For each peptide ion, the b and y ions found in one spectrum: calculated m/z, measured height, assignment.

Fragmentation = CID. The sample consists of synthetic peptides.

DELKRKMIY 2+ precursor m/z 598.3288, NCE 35
    m/z:182.081 rel:8 label:y1
    m/z:245.077 rel:74 label:b2
    m/z:295.165 rel:42 label:y2
    m/z:358.161 rel:11 label:b3
    m/z:385.730 rel:133 label:b6^2+
    m/z:419.752 rel:22 label:y6^2+
    m/z:426.206 rel:6 label:y3
    m/z:451.250 rel:50 label:b7^2+
    m/z:476.294 rel:344 label:y7^2+
    m/z:486.256 rel:5 label:b4
    m/z:507.792 rel:1000 label:b8^2+
    m/z:540.815 rel:348 label:y8^2+
    m/z:554.301 rel:26 label:y4
    m/z:642.357 rel:25 label:b5
    m/z:710.402 rel:74 label:y5
    m/z:770.452 rel:91 label:b6
    m/z:838.497 rel:57 label:y6
    m/z:901.492 rel:69 label:b7
    m/z:951.581 rel:22 label:y7
    m/z:1014.576 rel:12 label:b8

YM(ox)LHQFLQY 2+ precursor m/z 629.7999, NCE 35
    m/z:182.081 rel:8 label:y1
    m/z:281.128 rel:1 label:b4^2+
    m/z:310.140 rel:77 label:y2
    m/z:311.106 rel:19 label:b2
    m/z:345.157 rel:1 label:b5^2+
    m/z:418.692 rel:10 label:b6^2+
    m/z:423.224 rel:26 label:y3
    m/z:424.190 rel:11 label:b3
    m/z:475.234 rel:78 label:b7^2+
    m/z:539.263 rel:1000 label:b8^2+
    m/z:548.268 rel:10 label:y8^2+
    m/z:561.249 rel:33 label:b4
    m/z:570.292 rel:13 label:y4
    m/z:689.308 rel:32 label:b5
    m/z:698.351 rel:12 label:y5
    m/z:835.410 rel:11 label:y6
    m/z:836.376 rel:77 label:b6
    m/z:948.494 rel:26 label:y7
    m/z:949.460 rel:263 label:b7
    m/z:1077.519 rel:77 label:b8
    m/z:1095.529 rel:2 label:y8

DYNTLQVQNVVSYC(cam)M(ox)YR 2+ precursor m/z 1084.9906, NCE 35
    m/z:338.182 rel:5 label:y2
    m/z:393.140 rel:5 label:b3
    m/z:485.218 rel:32 label:y3
    m/z:494.188 rel:25 label:b4
    m/z:547.244 rel:1 label:y8^2+
    m/z:604.265 rel:3 label:y9^2+
    m/z:607.272 rel:65 label:b5
    m/z:645.248 rel:262 label:y4
    m/z:668.295 rel:4 label:y10^2+
    m/z:735.331 rel:38 label:b6
    m/z:781.858 rel:11 label:y12^2+
    m/z:808.312 rel:174 label:y5
    m/z:834.399 rel:142 label:b7
    m/z:838.400 rel:15 label:y13^2+
    m/z:888.924 rel:13 label:y14^2+
    m/z:895.344 rel:1000 label:y6
    m/z:945.945 rel:65 label:y15^2+
    m/z:962.458 rel:49 label:b8
    m/z:994.412 rel:404 label:y7
    m/z:1027.477 rel:12 label:y16^2+
    m/z:1076.501 rel:11 label:b9
    m/z:1093.480 rel:50 label:y8
    m/z:1175.569 rel:218 label:b10
    m/z:1207.523 rel:224 label:y9
    m/z:1274.638 rel:345 label:b11
    m/z:1335.582 rel:321 label:y10
    m/z:1361.670 rel:48 label:b12
    m/z:1434.650 rel:211 label:y11
    m/z:1524.733 rel:63 label:b13
    m/z:1562.709 rel:216 label:y12
    m/z:1675.793 rel:25 label:y13
    m/z:1684.764 rel:16 label:b14
    m/z:1776.841 rel:8 label:y14
    m/z:1831.799 rel:12 label:b15
    m/z:1994.862 rel:17 label:b16

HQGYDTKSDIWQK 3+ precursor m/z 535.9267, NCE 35
    m/z:231.129 rel:18 label:y3^2+
    m/z:266.125 rel:57 label:b2
    m/z:275.171 rel:32 label:y2
    m/z:301.122 rel:60 label:b5^2+
    m/z:323.146 rel:12 label:b3
    m/z:351.646 rel:15 label:b6^2+
    m/z:388.701 rel:11 label:y6^2+
    m/z:415.693 rel:46 label:b7^2+
    m/z:452.748 rel:85 label:y7^2+
    m/z:459.209 rel:30 label:b8^2+
    m/z:461.251 rel:165 label:y3
    m/z:486.210 rel:61 label:b4
    m/z:503.272 rel:1000 label:y8^2+
    m/z:560.785 rel:20 label:y9^2+
    m/z:573.265 rel:40 label:b10^2+
    m/z:574.335 rel:86 label:y4
    m/z:601.237 rel:618 label:b5
    m/z:642.317 rel:15 label:y10^2+
    m/z:666.304 rel:61 label:b11^2+
    m/z:670.828 rel:160 label:y11^2+
    m/z:689.362 rel:43 label:y5
    m/z:702.284 rel:92 label:b6
    m/z:730.334 rel:56 label:b12^2+
    m/z:734.857 rel:141 label:y12^2+
    m/z:776.394 rel:241 label:y6
    m/z:830.379 rel:120 label:b7
    m/z:904.489 rel:20 label:y7
    m/z:917.411 rel:9 label:b8
    m/z:1005.536 rel:2 label:y8
    m/z:1032.438 rel:2 label:b9
    m/z:1120.563 rel:5 label:y9
    m/z:1145.522 rel:1 label:b10

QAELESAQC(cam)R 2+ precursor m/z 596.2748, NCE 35
    m/z:175.119 rel:13 label:y1
    m/z:200.103 rel:55 label:b2
    m/z:311.142 rel:20 label:y5^2+
    m/z:329.146 rel:98 label:b3
    m/z:335.150 rel:279 label:y2
    m/z:375.664 rel:6 label:y6^2+
    m/z:432.206 rel:112 label:y7^2+
    m/z:442.230 rel:58 label:b4
    m/z:463.208 rel:307 label:y3
    m/z:496.727 rel:56 label:y8^2+
    m/z:532.245 rel:31 label:y9^2+
    m/z:534.245 rel:268 label:y4
    m/z:571.272 rel:127 label:b5
    m/z:621.277 rel:1000 label:y5
    m/z:658.304 rel:45 label:b6
    m/z:729.341 rel:55 label:b7
    m/z:750.320 rel:464 label:y6
    m/z:857.400 rel:57 label:b8
    m/z:863.404 rel:201 label:y7
    m/z:992.447 rel:165 label:y8
    m/z:1017.431 rel:26 label:b9
    m/z:1063.484 rel:16 label:y9

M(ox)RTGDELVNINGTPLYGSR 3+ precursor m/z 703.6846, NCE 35
    m/z:262.151 rel:5 label:y2
    m/z:289.124 rel:1 label:b5^2+
    m/z:298.164 rel:2 label:y5^2+
    m/z:304.144 rel:4 label:b2
    m/z:319.172 rel:46 label:y3
    m/z:346.690 rel:55 label:y6^2+
    m/z:353.645 rel:5 label:b6^2+
    m/z:397.214 rel:14 label:y7^2+
    m/z:405.191 rel:3 label:b3
    m/z:410.187 rel:24 label:b7^2+
    m/z:459.721 rel:86 label:b8^2+
    m/z:462.213 rel:3 label:b4
    m/z:482.236 rel:63 label:y4
    m/z:516.743 rel:182 label:b9^2+
    m/z:539.288 rel:44 label:y10^2+
    m/z:573.285 rel:238 label:b10^2+
    m/z:577.240 rel:14 label:b5
    m/z:595.320 rel:15 label:y5
    m/z:596.309 rel:75 label:y11^2+
    m/z:630.306 rel:164 label:b11^2+
    m/z:645.844 rel:15 label:y12^2+
    m/z:658.817 rel:59 label:b12^2+
    m/z:692.373 rel:1000 label:y6
    m/z:706.282 rel:2 label:b6
    m/z:709.341 rel:2 label:b13^2+
    m/z:757.867 rel:3 label:b14^2+
    m/z:793.420 rel:42 label:y7
    m/z:814.409 rel:34 label:b15^2+
    m/z:819.367 rel:74 label:b7
    m/z:824.420 rel:5 label:y15^2+
    m/z:850.442 rel:138 label:y8
    m/z:895.941 rel:67 label:b16^2+
    m/z:903.455 rel:3 label:y17^2+
    m/z:918.435 rel:122 label:b8
    m/z:924.451 rel:17 label:b17^2+
    m/z:964.485 rel:207 label:y9
    m/z:967.967 rel:15 label:b18^2+
    m/z:981.506 rel:4 label:y18^2+
    m/z:1032.478 rel:68 label:b9
    m/z:1077.569 rel:24 label:y10
    m/z:1145.562 rel:28 label:b10
    m/z:1191.612 rel:27 label:y11
    m/z:1259.605 rel:3 label:b11
    m/z:1290.680 rel:1 label:y12
    m/z:1316.626 rel:3 label:b12
    m/z:1403.764 rel:1 label:y13
    m/z:1417.674 rel:11 label:b13

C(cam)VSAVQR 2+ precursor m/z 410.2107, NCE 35
    m/z:175.119 rel:130 label:y1
    m/z:237.145 rel:16 label:y4^2+
    m/z:260.106 rel:295 label:b2
    m/z:280.661 rel:30 label:y5^2+
    m/z:303.178 rel:125 label:y2
    m/z:330.195 rel:39 label:y6^2+
    m/z:347.138 rel:139 label:b3
    m/z:418.175 rel:35 label:b4
    m/z:473.283 rel:166 label:y4
    m/z:517.244 rel:244 label:b5
    m/z:560.315 rel:1000 label:y5
    m/z:645.302 rel:58 label:b6
    m/z:659.383 rel:18 label:y6

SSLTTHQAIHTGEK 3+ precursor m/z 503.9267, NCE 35
    m/z:147.113 rel:23 label:y1
    m/z:175.071 rel:67 label:b2
    m/z:276.155 rel:6 label:y2
    m/z:286.145 rel:14 label:y5^2+
    m/z:288.155 rel:13 label:b3
    m/z:333.177 rel:12 label:y3
    m/z:342.687 rel:12 label:y6^2+
    m/z:378.188 rel:11 label:b7^2+
    m/z:378.206 rel:11 label:y7^2+
    m/z:389.203 rel:39 label:b4
    m/z:413.706 rel:19 label:b8^2+
    m/z:434.225 rel:90 label:y4
    m/z:442.235 rel:28 label:y8^2+
    m/z:470.248 rel:16 label:b9^2+
    m/z:490.251 rel:9 label:b5
    m/z:510.765 rel:48 label:y9^2+
    m/z:538.778 rel:55 label:b10^2+
    m/z:561.289 rel:234 label:y10^2+
    m/z:571.283 rel:84 label:y5
    m/z:589.302 rel:12 label:b11^2+
    m/z:611.812 rel:833 label:y11^2+
    m/z:617.812 rel:17 label:b12^2+
    m/z:627.310 rel:17 label:b6
    m/z:668.354 rel:1000 label:y12^2+
    m/z:682.334 rel:111 label:b13^2+
    m/z:684.367 rel:31 label:y6
    m/z:711.870 rel:86 label:y13^2+
    m/z:755.368 rel:31 label:b7
    m/z:755.405 rel:31 label:y7
    m/z:826.405 rel:29 label:b8
    m/z:883.463 rel:25 label:y8
    m/z:939.489 rel:19 label:b9
    m/z:1121.570 rel:1 label:y10